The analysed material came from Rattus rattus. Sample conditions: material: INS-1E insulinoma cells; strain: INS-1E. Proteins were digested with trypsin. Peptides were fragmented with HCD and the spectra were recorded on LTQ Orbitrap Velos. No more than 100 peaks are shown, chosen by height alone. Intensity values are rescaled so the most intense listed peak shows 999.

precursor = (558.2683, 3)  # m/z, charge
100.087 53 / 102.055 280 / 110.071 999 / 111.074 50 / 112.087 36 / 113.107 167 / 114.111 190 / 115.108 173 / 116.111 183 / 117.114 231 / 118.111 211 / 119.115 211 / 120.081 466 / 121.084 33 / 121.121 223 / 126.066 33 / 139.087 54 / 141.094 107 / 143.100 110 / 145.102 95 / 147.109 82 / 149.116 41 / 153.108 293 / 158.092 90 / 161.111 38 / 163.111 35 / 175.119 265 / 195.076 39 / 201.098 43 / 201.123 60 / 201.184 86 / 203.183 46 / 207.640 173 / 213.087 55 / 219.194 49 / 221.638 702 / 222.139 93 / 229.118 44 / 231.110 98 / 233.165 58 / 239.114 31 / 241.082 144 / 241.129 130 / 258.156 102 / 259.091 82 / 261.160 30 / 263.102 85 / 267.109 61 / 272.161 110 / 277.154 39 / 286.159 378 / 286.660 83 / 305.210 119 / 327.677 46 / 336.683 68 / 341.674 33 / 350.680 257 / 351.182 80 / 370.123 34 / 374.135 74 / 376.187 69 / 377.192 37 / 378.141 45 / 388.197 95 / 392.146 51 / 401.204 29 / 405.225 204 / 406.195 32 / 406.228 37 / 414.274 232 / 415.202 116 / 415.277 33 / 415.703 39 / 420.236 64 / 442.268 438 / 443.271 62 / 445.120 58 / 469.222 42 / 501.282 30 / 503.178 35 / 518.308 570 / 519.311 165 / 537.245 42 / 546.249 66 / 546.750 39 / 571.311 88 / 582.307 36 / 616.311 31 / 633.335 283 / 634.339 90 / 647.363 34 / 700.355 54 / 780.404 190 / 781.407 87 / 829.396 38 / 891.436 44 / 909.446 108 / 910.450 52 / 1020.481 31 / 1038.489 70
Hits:
#1 (+304.21)-HEEEFDLFM(+15.99)R: very strong
Error: -2.3 ppm | Backbone bonds with an ion: 7 of 9 | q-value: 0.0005 | Observed mass: 1671.783 Da | Order not fixed by the main ion series: F5-D6, F8-M9
Annotation: [(175.119, "y1+"), (469.222, "y3+"), (582.307, "y4+"), (442.268, "b1+"), (221.638, "b1++"), (571.311, "b2+"), (286.159, "b2++"), (700.355, "b3+"), (350.680, "b3++"), (829.396, "b4+"), (415.202, "b4++"), (546.249, "b6++"), (158.092, "y1-NH3+"), (258.156, "y2-CH4SO+"), (405.225, "y3-CH4SO+"), (518.308, "y4-CH4SO+"), (633.335, "y5-CH4SO+"), (780.404, "y6-CH4SO+"), (909.446, "y7-CH4SO+"), (1038.489, "y8-CH4SO+"), (277.154, "b2-H2O++"), (341.674, "b3-H2O++"), (406.195, "b4-H2O++"), (537.245, "b6-H2O++"), (414.274, "a1+"), (201.123, "int(DL-CO)"), (229.118, "int(DL)"), (233.165, "int(LF-CO)"), (241.082, "int(EE-H2O)"), (259.091, "int(EE)"), (261.160, "int(LF)"), (263.102, "int(FD)"), (374.135, "int(EFD-H2O)"), (376.187, "int(FDL)"), (392.146, "int(EFD)"), (102.055, "immonium E"), (110.071, "immonium H"), (112.087, "immonium R-NH3"), (305.210, "whole tag"), (113.107, "tag reporter"), (114.111, "tag reporter"), (115.108, "tag reporter"), (116.111, "tag reporter"), (117.114, "tag reporter"), (118.111, "tag reporter"), (119.115, "tag reporter"), (121.121, "tag reporter"), (111.074, "immonium H isotope"), (222.139, "b1++ isotope"), (286.660, "b2++ isotope"), (351.182, "b3++ isotope"), (377.192, "int(FDL) isotope"), (406.228, "y3-CH4SO+ isotope"), (415.277, "a1+ isotope"), (415.703, "b4++ isotope"), (443.271, "b1+ isotope"), (519.311, "y4-CH4SO+ isotope"), (546.750, "b6++ isotope"), (634.339, "y5-CH4SO+ isotope"), (781.407, "y6-CH4SO+ isotope"), (910.450, "y7-CH4SO+ isotope")]